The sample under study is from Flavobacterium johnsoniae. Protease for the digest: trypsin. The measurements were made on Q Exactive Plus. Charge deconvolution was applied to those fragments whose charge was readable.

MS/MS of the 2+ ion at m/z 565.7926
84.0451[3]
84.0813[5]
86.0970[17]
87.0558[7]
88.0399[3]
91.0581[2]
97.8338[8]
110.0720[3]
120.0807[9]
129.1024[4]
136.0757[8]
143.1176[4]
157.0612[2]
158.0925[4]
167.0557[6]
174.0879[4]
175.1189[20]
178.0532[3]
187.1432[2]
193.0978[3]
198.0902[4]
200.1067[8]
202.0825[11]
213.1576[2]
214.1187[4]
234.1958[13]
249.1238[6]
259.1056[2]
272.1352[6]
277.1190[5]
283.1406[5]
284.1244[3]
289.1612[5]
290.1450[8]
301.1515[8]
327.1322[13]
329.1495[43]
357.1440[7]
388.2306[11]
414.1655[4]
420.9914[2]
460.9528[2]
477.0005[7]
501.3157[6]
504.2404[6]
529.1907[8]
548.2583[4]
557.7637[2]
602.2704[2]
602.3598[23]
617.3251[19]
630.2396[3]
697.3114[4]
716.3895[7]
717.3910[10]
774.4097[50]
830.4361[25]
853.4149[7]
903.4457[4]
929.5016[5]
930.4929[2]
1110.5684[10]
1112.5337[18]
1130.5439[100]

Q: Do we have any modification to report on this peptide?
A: None to report.

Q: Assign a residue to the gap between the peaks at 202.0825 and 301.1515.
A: A residue mass of 99.0684, that of valine (V), matches the observed gap of 99.0690.

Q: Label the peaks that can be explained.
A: 830.4361 = y7; 175.1189 = y1; 617.3251 = y5; 86.0970 = L/I immonium; 202.0825 = b2; 290.1450 = y2; 301.1515 = b3; 716.3895 = y6; 87.0558 = a1; 272.1352 = y2-H2O; 504.2404 = y4; 283.1406 = b3-H2O; 929.5016 = y8; 174.0879 = a2; 158.0925 = y1-NH3; 284.1244 = b3-NH3; 88.0399 = D immonium

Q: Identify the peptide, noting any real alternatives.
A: NSVNVIVDDR
P(correct): 99%
Also possible: none in contention

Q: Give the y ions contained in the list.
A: y1, y2, y4, y5, y6, y7 and y8.

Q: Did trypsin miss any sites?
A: No site was missed.

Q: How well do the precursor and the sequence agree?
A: The error is -1.9 ppm, given a calculated m/z of 565.7937.